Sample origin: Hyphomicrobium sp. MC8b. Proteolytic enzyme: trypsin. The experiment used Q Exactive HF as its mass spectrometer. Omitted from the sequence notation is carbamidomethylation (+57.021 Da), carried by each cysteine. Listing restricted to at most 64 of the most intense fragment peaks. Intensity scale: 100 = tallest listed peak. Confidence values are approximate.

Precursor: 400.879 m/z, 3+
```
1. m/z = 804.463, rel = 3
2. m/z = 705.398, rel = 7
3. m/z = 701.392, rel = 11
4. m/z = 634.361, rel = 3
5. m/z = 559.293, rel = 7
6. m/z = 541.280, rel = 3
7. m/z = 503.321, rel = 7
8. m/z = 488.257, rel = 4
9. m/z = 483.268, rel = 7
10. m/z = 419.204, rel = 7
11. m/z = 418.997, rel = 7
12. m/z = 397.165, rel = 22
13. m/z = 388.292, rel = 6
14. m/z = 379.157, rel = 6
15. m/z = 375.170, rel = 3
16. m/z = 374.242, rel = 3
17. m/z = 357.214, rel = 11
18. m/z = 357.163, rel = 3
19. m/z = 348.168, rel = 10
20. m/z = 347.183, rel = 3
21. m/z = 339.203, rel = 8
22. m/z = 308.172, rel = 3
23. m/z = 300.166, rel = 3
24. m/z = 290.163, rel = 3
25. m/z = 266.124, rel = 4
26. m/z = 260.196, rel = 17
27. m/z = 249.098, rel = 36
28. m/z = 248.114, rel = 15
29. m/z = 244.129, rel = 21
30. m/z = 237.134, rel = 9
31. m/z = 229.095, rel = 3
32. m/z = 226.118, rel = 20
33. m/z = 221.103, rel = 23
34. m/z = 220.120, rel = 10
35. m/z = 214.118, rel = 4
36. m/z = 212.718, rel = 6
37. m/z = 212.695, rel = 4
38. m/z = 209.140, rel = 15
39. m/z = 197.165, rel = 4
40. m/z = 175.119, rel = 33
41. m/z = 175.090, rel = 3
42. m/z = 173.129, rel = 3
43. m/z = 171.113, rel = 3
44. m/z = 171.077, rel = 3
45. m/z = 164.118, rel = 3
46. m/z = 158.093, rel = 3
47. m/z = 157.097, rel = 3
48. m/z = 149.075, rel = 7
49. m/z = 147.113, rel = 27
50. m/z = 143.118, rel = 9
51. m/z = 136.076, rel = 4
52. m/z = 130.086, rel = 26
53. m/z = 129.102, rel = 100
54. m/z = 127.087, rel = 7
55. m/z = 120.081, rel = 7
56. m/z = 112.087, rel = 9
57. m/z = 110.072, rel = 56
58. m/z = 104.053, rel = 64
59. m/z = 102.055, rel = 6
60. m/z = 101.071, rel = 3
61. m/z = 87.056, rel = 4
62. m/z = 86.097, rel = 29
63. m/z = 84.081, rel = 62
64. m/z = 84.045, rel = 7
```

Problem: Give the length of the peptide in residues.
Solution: Peptide length = 10 residues.

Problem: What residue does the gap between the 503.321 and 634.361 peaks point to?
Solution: The two peaks differ by 131.040; this matches methionine (M), residue mass 131.040.

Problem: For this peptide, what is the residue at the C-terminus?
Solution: Lysine (K)

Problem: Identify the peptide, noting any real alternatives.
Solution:
  MQHVAMDKLK, probability 99%

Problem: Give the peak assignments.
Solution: 147.113 is y1, 260.196 is y2, 388.292 is y3, 503.321 is y4, 634.361 is y5, 705.398 is y6, 804.463 is y7, 397.165 is b3, 129.102 is y1-18, 130.086 is y1-17, 379.157 is b3-18, 308.172 is internal HVA, 357.214 is internal DKL, 375.170 is internal MDK, 488.257 is internal MDKL, 84.045 is Q-17 immonium, 84.081 is K-17 immonium, 86.097 is L/I immonium, 101.071 is Q immonium, 104.053 is M immonium, 110.072 is H immonium

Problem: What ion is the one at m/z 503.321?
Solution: m/z 503.321, ion y4, the last 4 residues (DKLK), charge 1+.